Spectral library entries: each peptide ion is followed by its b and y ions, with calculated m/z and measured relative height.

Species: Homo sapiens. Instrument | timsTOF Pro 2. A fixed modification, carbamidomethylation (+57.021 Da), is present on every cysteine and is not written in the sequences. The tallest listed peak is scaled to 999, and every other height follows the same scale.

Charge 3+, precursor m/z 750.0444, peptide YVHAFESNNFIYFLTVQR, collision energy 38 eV
400.198	502	b(3)
402.246	488	y(3)
463.758	376	y(7)²⁺
471.235	135	b(4)
503.294	855	y(4)
520.300	572	y(8)²⁺
531.736	330	b(9)²⁺
605.270	437	b(10)²⁺
616.378	562	y(5)
618.303	330	b(5)
650.856	283	y(10)²⁺
747.346	279	b(6)
751.394	237	y(12)²⁺
763.446	999	y(6)
834.378	362	b(7)
926.509	534	y(7)
948.421	283	b(8)
993.497	242	y(16)²⁺
1039.594	530	y(8)
1062.464	599	b(9)
1186.662	279	y(9)
1209.532	321	b(10)
1322.616	232	b(11)
1485.680	307	b(12)

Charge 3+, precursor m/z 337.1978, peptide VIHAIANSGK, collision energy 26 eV
291.166	493	y(3)
350.219	457	b(3)
399.217	999	y(8)²⁺
405.209	323	y(4)
421.256	536	b(4)
476.246	536	y(5)
589.330	311	y(6)
660.367	713	y(7)
797.426	475	y(8)

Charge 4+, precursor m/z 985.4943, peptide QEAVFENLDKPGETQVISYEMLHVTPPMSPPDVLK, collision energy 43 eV
258.108	594	b(2)
329.146	485	b(3)
428.214	999	b(4)
540.792	942	y(10)²⁺
575.282	594	b(5)
591.315	599	y(11)²⁺
668.398	445	y(6)
704.325	434	b(6)
709.379	457	y(13)²⁺
729.349	508	b(13)²⁺
755.430	348	y(7)
765.921	742	y(14)²⁺
779.873	411	b(14)²⁺
818.368	183	b(7)
843.902	645	b(15)²⁺
893.436	651	b(16)²⁺
895.963	537	y(16)²⁺
931.452	297	b(8)
949.978	331	b(17)²⁺
977.494	719	y(17)²⁺
983.523	234	y(9)
1021.010	714	y(18)²⁺
1046.479	63	b(9)
1077.552	400	y(19)²⁺
1080.576	462	y(10)
1127.087	217	y(20)²⁺
1139.547	474	b(20)²⁺
1174.574	291	b(10)
1181.623	217	y(11)
1191.116	348	y(21)²⁺
1261.610	126	b(22)²⁺
1271.627	514	b(11)
1280.692	342	y(12)
1379.673	325	b(24)²⁺

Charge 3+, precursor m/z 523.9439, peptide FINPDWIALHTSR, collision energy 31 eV
250.632	110	y(4)²⁺
261.160	190	b(2)
262.151	28	y(2)
307.174	73	y(5)²⁺
342.693	144	y(6)²⁺
363.199	166	y(3)
375.203	45	b(3)
399.235	84	y(7)²⁺
492.275	56	y(8)²⁺
500.258	590	y(4)
549.788	113	y(9)²⁺
587.282	55	b(5)
598.315	229	y(10)²⁺
604.317	7	b(10)²⁺
613.342	381	y(5)
655.336	167	y(11)²⁺
684.379	999	y(6)
773.362	14	b(6)
797.463	565	y(7)
886.446	54	b(7)
983.542	240	y(8)
1098.569	273	y(9)
1195.622	41	y(10)

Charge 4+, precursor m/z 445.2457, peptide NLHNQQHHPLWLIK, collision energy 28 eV
260.197	344	y(2)
365.193	999	b(3)
479.236	186	b(4)
553.766	270	b(9)²⁺
559.360	270	y(4)
607.295	115	b(5)
672.444	375	y(5)
707.391	233	y(11)²⁺
735.353	127	b(6)
769.497	161	y(6)
872.412	261	b(7)
906.556	186	y(7)
1009.471	90	b(8)
1043.615	177	y(8)

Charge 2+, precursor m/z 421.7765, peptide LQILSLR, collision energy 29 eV
242.150	212	b(2)
375.235	341	y(3)
488.319	838	y(4)
601.403	999	y(5)
729.462	398	y(6)

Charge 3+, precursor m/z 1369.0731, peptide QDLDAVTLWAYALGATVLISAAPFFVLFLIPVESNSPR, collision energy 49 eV
642.309	402	b(6)
856.441	950	b(8)
885.442	999	y(8)
967.033	500	y(17)²⁺
998.527	633	y(9)
1111.611	244	y(10)

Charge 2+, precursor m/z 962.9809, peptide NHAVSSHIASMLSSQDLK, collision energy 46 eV
252.109	999	b(2)
323.146	345	b(3)
375.224	911	y(3)
422.215	672	b(4)
509.247	734	b(5)
590.314	840	y(5)
677.346	672	y(6)
733.338	575	b(7)
917.459	433	b(9)
1004.491	354	b(10)
1192.624	628	y(11)
1248.615	416	b(12)
1422.679	80	b(14)

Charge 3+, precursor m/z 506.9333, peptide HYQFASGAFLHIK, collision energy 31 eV
260.197	119	y(2)
301.130	293	b(2)
329.208	122	y(5)²⁺
393.237	117	y(7)²⁺
397.256	145	y(3)
429.188	999	b(3)
431.696	77	b(8)²⁺
436.753	108	y(8)²⁺
510.340	201	y(4)
576.257	660	b(4)
630.301	99	b(11)²⁺
647.294	105	b(5)
657.408	431	y(5)
728.445	143	y(6)
734.326	71	b(6)
785.467	262	y(7)
791.347	132	b(7)
862.384	70	b(8)
872.499	182	y(8)
943.536	35	y(9)
1009.453	93	b(9)
1090.604	110	y(10)
1122.537	77	b(10)

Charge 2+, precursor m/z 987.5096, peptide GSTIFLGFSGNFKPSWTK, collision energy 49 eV
359.193	162	b(4)
434.240	330	y(3)
506.261	310	b(5)
521.272	635	y(4)
618.325	999	y(5)
619.345	384	b(6)
676.366	458	b(7)
746.420	433	y(6)
823.435	325	b(8)
893.488	384	y(7)
910.467	251	b(9)
1007.531	404	y(8)
1064.552	354	y(9)
1151.584	157	y(10)
1228.600	290	b(12)
1298.653	276	y(11)
1355.674	394	y(12)
1356.695	98	b(13)
1468.758	44	y(13)

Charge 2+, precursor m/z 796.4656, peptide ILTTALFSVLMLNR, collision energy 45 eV
227.175	256	b(2)
289.162	215	y(2)
328.223	195	b(3)
402.246	180	y(3)
500.308	292	b(5)
533.286	280	y(4)
613.392	286	b(6)
646.370	159	y(5)
745.439	416	y(6)
832.471	999	y(7)
979.539	725	y(8)
1092.623	542	y(9)
1163.661	236	y(10)
1264.708	153	y(11)
1365.756	250	y(12)

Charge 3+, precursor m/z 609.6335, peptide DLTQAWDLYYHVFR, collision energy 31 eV
421.256	969	y(3)
458.225	781	b(4)
556.780	939	y(8)²⁺
558.315	920	y(4)
649.819	999	y(9)²⁺
685.338	722	y(10)²⁺
715.341	465	b(6)
721.378	860	y(5)
799.891	594	y(12)²⁺
884.441	880	y(6)
997.525	880	y(7)
1112.552	465	y(8)
1269.579	89	b(10)
1298.632	554	y(9)